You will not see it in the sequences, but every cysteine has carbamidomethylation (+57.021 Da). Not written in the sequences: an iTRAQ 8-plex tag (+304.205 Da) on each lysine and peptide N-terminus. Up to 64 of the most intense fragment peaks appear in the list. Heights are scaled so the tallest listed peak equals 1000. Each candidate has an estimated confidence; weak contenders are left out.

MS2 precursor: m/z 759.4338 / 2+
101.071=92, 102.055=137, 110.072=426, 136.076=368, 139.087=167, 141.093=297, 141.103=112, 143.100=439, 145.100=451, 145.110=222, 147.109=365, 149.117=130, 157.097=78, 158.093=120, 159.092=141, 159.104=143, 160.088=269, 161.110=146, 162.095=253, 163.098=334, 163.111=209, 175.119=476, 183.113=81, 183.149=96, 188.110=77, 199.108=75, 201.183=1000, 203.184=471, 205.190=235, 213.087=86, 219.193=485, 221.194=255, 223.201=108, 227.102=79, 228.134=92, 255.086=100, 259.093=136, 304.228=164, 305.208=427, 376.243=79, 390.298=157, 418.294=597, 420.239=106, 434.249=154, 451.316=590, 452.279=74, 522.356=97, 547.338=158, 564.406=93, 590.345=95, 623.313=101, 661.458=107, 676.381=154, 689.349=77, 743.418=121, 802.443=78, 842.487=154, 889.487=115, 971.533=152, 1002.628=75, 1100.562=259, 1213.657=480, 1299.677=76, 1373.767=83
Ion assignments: 418.294 = b1, 1213.657 = b8-NH3, 175.119 = y1, 1100.562 = y9, 547.338 = b2, 390.298 = a1, 842.487 = y7, 676.381 = b3, 971.533 = y8, 102.055 = imm(E), 743.418 = y6, 158.093 = y1-NH3, 889.487 = b5
Ranking: {"LEEVNLNNIR": 0.99}
Modifications: only the fixed ones
Molecular formula: C58[13C]7H112N19[15N]O21
Backbone bonds with an ion: 6 of 9
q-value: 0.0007
Protein match: Tropomodulin-1 (TMOD1, P28289)
Residues the ladder does not order: L6-I9

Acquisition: The sample originates from Homo sapiens. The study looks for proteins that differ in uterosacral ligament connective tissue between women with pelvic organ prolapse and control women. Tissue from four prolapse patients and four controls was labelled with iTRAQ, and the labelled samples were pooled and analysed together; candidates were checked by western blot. Conditions of this sample: material: uterosacral ligament connective tissue. The digestion used trypsin. What were the spectra measured on? Q Exactive.